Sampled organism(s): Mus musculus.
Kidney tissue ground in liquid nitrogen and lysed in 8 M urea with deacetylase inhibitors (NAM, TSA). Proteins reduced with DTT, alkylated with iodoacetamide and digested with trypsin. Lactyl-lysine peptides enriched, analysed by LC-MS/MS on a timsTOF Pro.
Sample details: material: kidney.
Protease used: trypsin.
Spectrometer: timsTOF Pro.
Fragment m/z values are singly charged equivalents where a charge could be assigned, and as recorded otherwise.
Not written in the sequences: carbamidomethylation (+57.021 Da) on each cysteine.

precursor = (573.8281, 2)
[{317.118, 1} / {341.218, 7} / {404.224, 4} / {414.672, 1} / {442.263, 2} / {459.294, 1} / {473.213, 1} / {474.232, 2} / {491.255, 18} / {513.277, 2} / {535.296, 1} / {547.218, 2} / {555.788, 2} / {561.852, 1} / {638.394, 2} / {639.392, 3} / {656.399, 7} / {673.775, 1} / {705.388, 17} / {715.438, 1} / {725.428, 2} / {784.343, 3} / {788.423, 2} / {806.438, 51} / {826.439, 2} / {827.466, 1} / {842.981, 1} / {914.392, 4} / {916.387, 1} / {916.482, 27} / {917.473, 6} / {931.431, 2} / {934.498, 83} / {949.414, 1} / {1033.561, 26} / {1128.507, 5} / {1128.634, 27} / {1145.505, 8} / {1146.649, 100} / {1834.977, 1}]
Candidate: IVQTK[hydroxyisobutyryl]STQR - 0.90
Chemical formula: C48H87N15O17
Calculated mass: 1145.6404 Da
Precursor mass error: +1.1 ppm
Species: Mus musculus
Measured neutral mass: 1145.642 Da
Residues the ladder does not order: T7-R9
Ions assigned: 341.218 -> b3, 404.224 -> y3, 442.263 -> b4, 474.232 -> y4-NH3, 491.255 -> y4, 638.394 -> b5-H2O, 656.399 -> b5, 705.388 -> y5, 725.428 -> b6-H2O, 788.423 -> y6-H2O, 806.438 -> y6, 916.482 -> y7-H2O, 917.473 -> y7-NH3, 934.498 -> y7, 1033.561 -> y8, 1146.649 -> precursor